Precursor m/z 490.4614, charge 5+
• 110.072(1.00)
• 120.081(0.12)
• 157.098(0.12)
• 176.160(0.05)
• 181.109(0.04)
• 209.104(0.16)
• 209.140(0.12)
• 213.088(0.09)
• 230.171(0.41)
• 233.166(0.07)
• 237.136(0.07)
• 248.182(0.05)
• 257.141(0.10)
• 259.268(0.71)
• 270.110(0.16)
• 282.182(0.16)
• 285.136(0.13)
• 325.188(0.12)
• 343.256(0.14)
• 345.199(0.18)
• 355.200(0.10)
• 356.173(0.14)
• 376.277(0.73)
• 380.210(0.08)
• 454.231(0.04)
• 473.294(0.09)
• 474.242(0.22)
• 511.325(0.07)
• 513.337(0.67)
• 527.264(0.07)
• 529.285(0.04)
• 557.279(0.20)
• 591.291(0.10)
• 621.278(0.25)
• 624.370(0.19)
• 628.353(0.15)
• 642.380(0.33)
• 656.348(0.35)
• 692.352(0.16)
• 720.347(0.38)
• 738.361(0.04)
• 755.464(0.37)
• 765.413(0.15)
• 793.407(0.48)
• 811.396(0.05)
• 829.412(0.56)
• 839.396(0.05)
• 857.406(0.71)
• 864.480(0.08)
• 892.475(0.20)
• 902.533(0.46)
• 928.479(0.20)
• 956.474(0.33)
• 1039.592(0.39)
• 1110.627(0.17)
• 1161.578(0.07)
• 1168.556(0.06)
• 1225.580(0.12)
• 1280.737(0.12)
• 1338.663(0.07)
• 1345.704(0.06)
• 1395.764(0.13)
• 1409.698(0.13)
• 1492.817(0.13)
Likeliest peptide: [TMT6plex]-N[Deamidated]EM[Oxidation]VHVPDGIAHFLEHK[TMT6plex]
How sure: high
Alternative assignments: none close
Elemental formula: C104[13C]8H172N26[15N]2O31S
Mass error: +1.3 ppm
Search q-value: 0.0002
From protein: Uncharacterized zinc protease YmfH (ymfH, O31766)
Protein positions: 57-73
Species: Bacillus subtilis
Neutral mass: 2447.271 Da
Residues whose order the peaks leave open: none
Matched peaks:
mz,ion
110.07,imm. H
120.08,imm. F
181.11,int AH-28
209.10,int AH
209.14,int VH-28
213.09,int PD
230.17,cleaved tag
237.14,int VH
257.14,int HF-28
270.11,int PDG
285.14,int HF
345.20,b1
356.17,int AHF
376.28,y1
454.23,int PDGIA
474.24,b2
513.34,y2
527.26,b7^2
557.28,b3-64
591.29,int PDGIAH
621.28,b3
624.37,y3-18
642.38,y3
656.35,b4-64
692.35,a4
720.35,b4
755.46,y4
793.41,b5-64
829.41,a5
839.40,b5-18
857.41,b5
892.48,b6-64
902.53,y5
928.48,a6
956.47,b6
1039.59,y6
1110.63,y7
1161.58,b9-64
1168.56,b8
1225.58,b9
1280.74,y9
1338.66,b10
1345.70,b11-64
1395.76,y10
1409.70,b11
1492.82,y11

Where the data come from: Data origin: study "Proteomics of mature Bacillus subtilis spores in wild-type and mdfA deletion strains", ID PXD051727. The material is from Bacillus subtilis PY79. Sample conditions: strain: PY79; material: mature spores; extract: high pH reversed-phase peptide fraction; fraction: 3. For digestion, trypsin was used. The data come from Orbitrap Fusion.